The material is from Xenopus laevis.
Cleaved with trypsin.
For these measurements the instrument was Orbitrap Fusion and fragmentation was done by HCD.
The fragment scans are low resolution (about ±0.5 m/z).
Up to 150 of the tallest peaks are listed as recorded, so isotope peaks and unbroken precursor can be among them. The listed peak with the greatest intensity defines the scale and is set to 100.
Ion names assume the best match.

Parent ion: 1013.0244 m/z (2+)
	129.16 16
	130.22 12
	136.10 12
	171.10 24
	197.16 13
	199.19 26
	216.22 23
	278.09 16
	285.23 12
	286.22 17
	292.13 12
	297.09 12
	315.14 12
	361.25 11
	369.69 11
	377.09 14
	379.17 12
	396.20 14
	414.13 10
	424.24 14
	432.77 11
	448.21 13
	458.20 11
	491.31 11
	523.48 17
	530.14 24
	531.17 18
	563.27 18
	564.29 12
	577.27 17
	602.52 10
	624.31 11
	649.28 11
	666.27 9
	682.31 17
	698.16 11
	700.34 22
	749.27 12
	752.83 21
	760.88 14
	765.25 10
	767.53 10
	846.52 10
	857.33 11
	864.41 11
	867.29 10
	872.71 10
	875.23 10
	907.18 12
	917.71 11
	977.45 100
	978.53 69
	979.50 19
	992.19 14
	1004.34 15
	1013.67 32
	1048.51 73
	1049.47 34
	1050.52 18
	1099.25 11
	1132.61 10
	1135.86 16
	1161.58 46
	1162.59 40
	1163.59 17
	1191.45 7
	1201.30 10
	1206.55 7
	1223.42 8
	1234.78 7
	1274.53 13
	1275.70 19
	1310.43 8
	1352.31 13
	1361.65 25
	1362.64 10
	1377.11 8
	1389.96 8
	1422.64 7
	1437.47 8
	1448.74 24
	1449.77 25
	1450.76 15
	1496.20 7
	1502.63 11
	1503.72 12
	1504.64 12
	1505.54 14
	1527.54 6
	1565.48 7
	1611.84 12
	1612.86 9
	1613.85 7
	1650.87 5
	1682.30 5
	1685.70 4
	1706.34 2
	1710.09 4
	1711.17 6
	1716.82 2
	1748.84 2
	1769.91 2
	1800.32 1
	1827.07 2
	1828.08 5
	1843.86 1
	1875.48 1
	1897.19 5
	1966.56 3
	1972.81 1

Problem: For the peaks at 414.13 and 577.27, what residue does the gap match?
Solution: Delta = 163.14; match: tyrosine (Y) (residue mass 163.06).

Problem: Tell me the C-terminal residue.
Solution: That is lysine (K).

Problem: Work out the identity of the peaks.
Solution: y1-H2O 129.16; immonium Y 136.10; a2 171.10; b2 199.19; y2 278.09; b3 286.22; y3 377.09; b4-H2O 396.20; b4 414.13; y4 448.21; y5 563.27; b5 577.27; y7 749.27; b8 864.41; y9 977.45; y9 13C 978.53; y10 1048.51; y10 13C 1049.47; y11 1161.58; y11 13C 1162.59; y12 1274.53; y13 1361.65; y13 13C 1362.64; y14 1448.74; y14 13C 1449.77; y15 1611.84; y15 13C 1612.86; y17 1827.07

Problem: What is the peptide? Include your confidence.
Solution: VVSQYSSLLAPMSVDAVMK
ID confidence: almost certain
Other possibilities: -

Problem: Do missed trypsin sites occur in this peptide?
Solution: None were missed.

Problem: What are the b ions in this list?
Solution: b2, b3, b4, b5 and b8.

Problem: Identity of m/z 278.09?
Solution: m/z 278.09 corresponds to y2, i.e. the last 2 residues (MK), charge 1+.

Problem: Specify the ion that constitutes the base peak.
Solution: m/z 977.45 is y9: the last 9 residues (PMSVDAVMK), charge 1+.